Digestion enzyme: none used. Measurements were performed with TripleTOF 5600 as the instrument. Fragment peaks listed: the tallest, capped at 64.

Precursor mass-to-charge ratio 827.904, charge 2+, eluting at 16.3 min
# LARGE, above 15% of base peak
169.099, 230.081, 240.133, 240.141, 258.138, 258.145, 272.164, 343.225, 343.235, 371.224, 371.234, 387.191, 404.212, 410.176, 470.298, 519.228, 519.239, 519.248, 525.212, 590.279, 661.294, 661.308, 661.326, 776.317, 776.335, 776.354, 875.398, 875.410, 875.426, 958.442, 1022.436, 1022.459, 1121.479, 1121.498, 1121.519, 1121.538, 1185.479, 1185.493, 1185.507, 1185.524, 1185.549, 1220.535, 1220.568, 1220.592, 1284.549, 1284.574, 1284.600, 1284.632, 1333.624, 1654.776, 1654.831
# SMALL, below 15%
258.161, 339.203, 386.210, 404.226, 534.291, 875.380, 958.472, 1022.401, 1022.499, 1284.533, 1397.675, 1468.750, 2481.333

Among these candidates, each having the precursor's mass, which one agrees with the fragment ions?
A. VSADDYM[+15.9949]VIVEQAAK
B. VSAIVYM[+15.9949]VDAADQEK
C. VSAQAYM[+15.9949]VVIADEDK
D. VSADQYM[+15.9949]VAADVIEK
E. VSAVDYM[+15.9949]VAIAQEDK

(B)
Ion types: b and y; matched: 2 for A, 13 for B, 3 for C, 2 for D and 4 for E.

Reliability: near certain, 99%
Fragment matches: 404.21 [y3], 519.24 [y4], 590.28 [y5], 661.31 [y6], 776.34 [y7], 875.41 [y8], 1022.44 [y9], 1185.51 [y10], 1284.57 [y11], 1397.68 [y12], 258.15 [b3], 371.22 [b4], 470.30 [b5], 386.21 [y3-18], 387.19 [y3-17], 958.44 [y9-64], 1220.57 [y11-64], 169.10 [b2-18], 240.13 [b3-18], 343.24 [a4], 410.18 [internal VYM[+15.9949]]